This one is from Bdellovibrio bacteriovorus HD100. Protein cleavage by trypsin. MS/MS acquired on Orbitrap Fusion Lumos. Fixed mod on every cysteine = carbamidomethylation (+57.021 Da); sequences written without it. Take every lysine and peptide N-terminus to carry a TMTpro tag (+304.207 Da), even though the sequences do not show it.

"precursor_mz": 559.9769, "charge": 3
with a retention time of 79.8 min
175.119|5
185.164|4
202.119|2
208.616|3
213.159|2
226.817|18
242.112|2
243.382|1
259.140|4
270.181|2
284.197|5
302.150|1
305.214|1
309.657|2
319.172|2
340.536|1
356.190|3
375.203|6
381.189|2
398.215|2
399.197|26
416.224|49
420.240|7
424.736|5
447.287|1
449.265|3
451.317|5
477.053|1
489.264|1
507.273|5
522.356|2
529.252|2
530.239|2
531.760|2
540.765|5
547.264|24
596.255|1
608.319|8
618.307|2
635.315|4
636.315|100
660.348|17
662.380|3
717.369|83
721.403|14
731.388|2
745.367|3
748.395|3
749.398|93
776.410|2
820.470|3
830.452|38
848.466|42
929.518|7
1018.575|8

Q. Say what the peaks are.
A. y1 (175.12), y3 (319.17), y4 (416.22), y4^2+ (208.62), y5 (547.26), y6 (660.35), y7 (717.37), y8 (830.45), y9 (929.52), b1 (420.24), b2 (507.27), b3 (636.32), b4 (749.40), b5 (848.47), b7 (1018.58), y4-H2O (398.22), y4-NH3 (399.20), y5-H2O (529.25), y5-NH3 (530.24), b2-H2O (489.26), b3-H2O (618.31), b4-H2O (731.39), a3 (608.32), a4 (721.40), a5 (820.47), int. IV-CO (185.16), int. IV (213.16), int. PGS (242.11), int. VLG (270.18), int. LGL (284.20), int. GLM (302.15), intact tag (305.21)

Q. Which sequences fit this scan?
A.
* DSEIVLGLMPGSR: 99%

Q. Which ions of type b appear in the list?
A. b1, b2, b3, b4, b5 and b7.

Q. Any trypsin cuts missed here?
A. Zero missed sites.

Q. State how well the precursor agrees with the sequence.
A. A theoretical m/z of 559.9770 puts the error at -0.2 ppm.

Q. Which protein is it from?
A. Lipid-A-disaccharide synthase (lpxB, Q6MMX5), residues 189 to 201.